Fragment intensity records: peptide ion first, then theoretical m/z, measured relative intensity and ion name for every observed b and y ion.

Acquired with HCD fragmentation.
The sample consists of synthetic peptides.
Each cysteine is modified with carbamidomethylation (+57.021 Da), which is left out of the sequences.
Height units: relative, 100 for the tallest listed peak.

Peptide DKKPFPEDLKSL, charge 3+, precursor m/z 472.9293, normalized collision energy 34
132.102 , 42 [y1]; 219.134 , 70 [y2]; 235.142 , 2 [b4++]; 244.129 , 29 [b2]; 308.676 , 20 [b5++]; 347.229 , 50 [y3]; 357.203 , 22 [b6++]; 372.224 , 20 [b3]; 401.221 , 100 [y7++]; 421.724 , 11 [b7++];
460.313 , 28 [y4]; 469.277 , 11 [b4]; 479.237 , 23 [b8++]; 523.282 , 2 [y9++]; 535.779 , 5 [b9++]; 575.340 , 34 [y5]; 587.329 , 9 [y10++]; 599.827 , 5 [b10++]; 616.345 , 48 [b5]; 643.343 , 5 [b11++];
651.377 , 2 [y11++]; 704.383 , 26 [y6]; 801.435 , 36 [y7]; 842.441 , 4 [b7]; 948.504 , 3 [y8]; 957.468 , 7 [b8]; 1045.556 , 4 [y9]; 1070.552 , 10 [b9]

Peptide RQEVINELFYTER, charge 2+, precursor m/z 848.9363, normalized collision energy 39
175.119 , 100 [y1]; 285.167 , 8 [b2]; 304.162 , 12 [y2]; 370.706 , 4 [b6++]; 405.209 , 9 [y3]; 414.210 , 24 [b3]; 435.227 , 12 [b7++]; 513.278 , 20 [b4]; 568.273 , 11 [y4]; 626.362 , 24 [b5];
715.341 , 12 [y5]; 740.405 , 28 [b6]; 828.425 , 24 [y6]; 869.448 , 77 [b7]; 957.468 , 8 [y7]; 982.532 , 34 [b8]; 1071.510 , 20 [y8]; 1129.600 , 20 [b9]; 1184.595 , 17 [y9]; 1283.663 , 15 [y10];
1292.663 , 5 [b10]; 1393.711 , 1 [b11]; 1412.706 , 13 [y11]; 1522.754 , 7 [b12]; 1540.764 , 13 [y12]

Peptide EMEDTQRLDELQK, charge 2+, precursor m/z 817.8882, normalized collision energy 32
147.113 , 65 [y1]; 261.090 , 23 [b2]; 275.171 , 39 [y2]; 388.255 , 26 [y3]; 390.133 , 3 [b3]; 517.298 , 28 [y4]; 559.743 , 7 [b9++]; 565.812 , 26 [y9++]; 623.325 , 11 [y10++]; 624.264 , 14 [b10++];
632.325 , 12 [y5]; 687.847 , 12 [y11++]; 745.409 , 3 [y6]; 753.367 , 22 [y12++]; 890.367 , 16 [b7]; 901.510 , 11 [y7]; 1003.451 , 8 [b8]; 1029.569 , 8 [y8]; 1118.478 , 78 [b9]; 1130.616 , 16 [y9];
1245.643 , 19 [y10]; 1247.521 , 100 [b10]; 1360.605 , 60 [b11]; 1374.686 , 19 [y11]; 1488.663 , 35 [b12]

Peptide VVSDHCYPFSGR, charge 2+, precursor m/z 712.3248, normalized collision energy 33
175.119 , 14 [y1]; 199.144 , 24 [b2]; 232.140 , 3 [y2]; 319.172 , 10 [y3]; 466.241 , 8 [y4]; 512.227 , 57 [y8++]; 538.262 , 16 [b5]; 563.294 , 93 [y5]; 569.740 , 14 [y9++]; 613.256 , 60 [y10++];
662.791 , 32 [y11++]; 698.293 , 16 [b6]; 726.357 , 67 [y6]; 861.356 , 14 [b7]; 886.388 , 100 [y7]; 1023.447 , 40 [y8]; 1138.474 , 10 [y9]; 1225.505 , 47 [y10]

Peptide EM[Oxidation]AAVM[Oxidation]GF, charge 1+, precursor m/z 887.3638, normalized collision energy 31
166.086 , 28 [y1]; 348.122 , 70 [b3]; 370.143 , 100 [y3]; 419.159 , 94 [b4]; 469.212 , 62 [y4]; 518.228 , 50 [b5]

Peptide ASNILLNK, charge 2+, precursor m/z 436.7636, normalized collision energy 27
147.113 , 51 [y1]; 159.076 , 48 [b2]; 244.166 , 3 [y4++]; 261.156 , 43 [y2]; 273.119 , 30 [b3]; 374.240 , 54 [y3]; 386.203 , 15 [b4]; 401.245 , 6 [y7++]; 487.324 , 100 [y4]; 499.287 , 11 [b5];
600.408 , 47 [y5]; 612.372 , 13 [b6]; 714.451 , 87 [y6]; 801.483 , 35 [y7]

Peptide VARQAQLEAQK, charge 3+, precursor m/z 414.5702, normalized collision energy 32
147.113 , 57 [y1]; 171.113 , 20 [b2]; 228.140 , 21 [b4++]; 263.658 , 15 [b5++]; 275.171 , 33 [y2]; 294.671 , 5 [y5++]; 327.214 , 25 [b3]; 327.688 , 14 [b6++]; 346.208 , 93 [y3]; 455.272 , 36 [b4];
458.248 , 11 [y8++]; 475.251 , 89 [y4]; 484.270 , 14 [b9++]; 526.310 , 79 [b5]; 536.299 , 26 [y9++]; 571.817 , 99 [y10++]; 588.335 , 92 [y5]; 654.368 , 100 [b6]; 716.394 , 8 [y6]; 767.452 , 11 [b7];
896.495 , 5 [b8]; 967.532 , 2 [b9]

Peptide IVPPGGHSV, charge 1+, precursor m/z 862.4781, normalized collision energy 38
213.160 , 7 [b2]; 342.177 , 12 [y3]; 399.199 , 4 [y4]; 456.220 , 10 [y5]; 553.273 , 51 [y6]; 650.326 , 100 [y7]

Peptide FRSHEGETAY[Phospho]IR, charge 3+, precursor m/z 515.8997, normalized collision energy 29
175.119 , 16 [y1]; 264.638 , 37 [b4++]; 288.203 , 10 [y2]; 301.639 , 4 [y4++]; 329.159 , 61 [b5++]; 352.162 , 18 [y5++]; 357.670 , 64 [b6++]; 391.209 , 3 [b3]; 422.191 , 90 [b7++]; 472.715 , 30 [b8++];
508.233 , 12 [b9++]; 528.268 , 79 [b4]; 531.233 , 47 [y3]; 602.270 , 82 [y4]; 621.761 , 4 [y10++]; 629.748 , 15 [b10++]; 657.310 , 13 [b5]; 703.317 , 100 [y5]; 714.332 , 9 [b6]; 832.360 , 14 [y6];
843.374 , 25 [b7]; 889.382 , 54 [y7]; 1018.424 , 5 [y8]

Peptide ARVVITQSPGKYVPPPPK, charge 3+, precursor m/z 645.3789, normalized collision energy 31
147.113 , 9 [y1]; 171.113 , 1 [y3++]; 244.166 , 21 [y2]; 320.711 , 5 [b6++]; 327.214 , 2 [b3]; 341.218 , 52 [y3]; 384.740 , 2 [b7++]; 426.282 , 8 [b4]; 428.256 , 6 [b8++]; 438.271 , 23 [y4];
463.279 , 2 [y8++]; 535.324 , 65 [y5]; 539.366 , 24 [b5]; 540.316 , 20 [y10++]; 569.341 , 7 [b11++]; 583.832 , 5 [y11++]; 634.392 , 8 [y6]; 640.414 , 13 [b6]; 650.872 , 57 [b12++]; 698.385 , 1 [y13++];
700.406 , 100 [b13++]; 748.933 , 12 [b14++]; 754.927 , 1 [y14++]; 768.473 , 24 [b7]; 797.456 , 23 [y7]; 845.986 , 6 [b16++]; 853.996 , 2 [y16++]; 855.505 , 44 [b8]; 925.551 , 2 [y8]; 982.572 , 6 [y9];
1009.579 , 6 [b10]; 1079.625 , 13 [y10]; 1137.674 , 2 [b11]; 1166.657 , 3 [y11]; 1399.806 , 1 [b13]

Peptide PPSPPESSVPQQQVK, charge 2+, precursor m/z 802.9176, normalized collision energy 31
147.113 , 25 [y1]; 195.113 , 10 [b2]; 246.181 , 13 [y2]; 282.145 , 29 [b3]; 374.240 , 8 [y3]; 379.198 , 5 [b4]; 502.298 , 9 [y4]; 605.293 , 10 [b6]; 613.822 , 11 [y11++]; 662.349 , 100 [y12++];
705.865 , 6 [y13++]; 727.410 , 64 [y6]; 754.391 , 14 [y14++]; 779.357 , 10 [b8]; 878.425 , 82 [b9]; 1000.542 , 11 [y9]; 1103.537 , 15 [b11]; 1226.638 , 23 [y11]; 1231.595 , 11 [b12]; 1323.690 , 23 [y12];
1359.654 , 8 [b13]; 1410.722 , 6 [y13]; 1507.775 , 8 [y14]

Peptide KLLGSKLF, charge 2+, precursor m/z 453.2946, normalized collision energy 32
166.086 , 53 [y1]; 242.186 , 28 [b2]; 279.170 , 25 [y2]; 355.270 , 16 [b3]; 370.755 , 12 [b7++]; 407.265 , 19 [y3]; 412.292 , 6 [b4]; 494.297 , 9 [y4]; 499.324 , 100 [b5]; 551.319 , 31 [y5];
627.419 , 53 [b6]; 664.403 , 75 [y6]; 740.503 , 12 [b7]; 777.487 , 34 [y7]

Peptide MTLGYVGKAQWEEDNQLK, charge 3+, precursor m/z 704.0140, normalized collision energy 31
147.113 , 24 [y1]; 233.095 , 87 [b2]; 260.197 , 28 [y2]; 403.201 , 13 [b4]; 502.298 , 38 [y4]; 617.325 , 17 [y5]; 694.844 , 14 [y11++]; 723.355 , 66 [y12++]; 746.368 , 41 [y6]; 747.358 , 17 [b13++];
772.889 , 53 [y13++]; 854.420 , 28 [y14++]; 875.411 , 58 [y7]; 882.931 , 100 [y15++]; 939.473 , 53 [y16++]; 989.997 , 17 [y17++]; 1061.490 , 60 [y8]; 1189.548 , 28 [y9]; 1260.585 , 47 [y10]; 1445.702 , 14 [y12]

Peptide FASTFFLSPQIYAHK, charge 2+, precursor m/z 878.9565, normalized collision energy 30
147.113 , 7 [y1]; 219.113 , 37 [b2]; 284.172 , 20 [y2]; 306.145 , 11 [b3]; 355.209 , 17 [y3]; 407.193 , 7 [b4]; 428.737 , 4 [y7++]; 472.253 , 2 [y8++]; 518.272 , 28 [y4]; 528.795 , 2 [y9++];
554.261 , 11 [b5]; 602.330 , 2 [y10++]; 631.356 , 9 [y5]; 675.864 , 2 [y11++]; 701.329 , 4 [b6]; 726.388 , 2 [y12++]; 759.415 , 4 [y6]; 769.904 , 4 [y13++]; 814.413 , 2 [b7]; 856.468 , 84 [y7];
943.500 , 100 [y8]; 1056.584 , 63 [y9]; 1203.652 , 66 [y10]; 1350.720 , 27 [y11]; 1451.768 , 4 [y12]; 1538.800 , 4 [y13]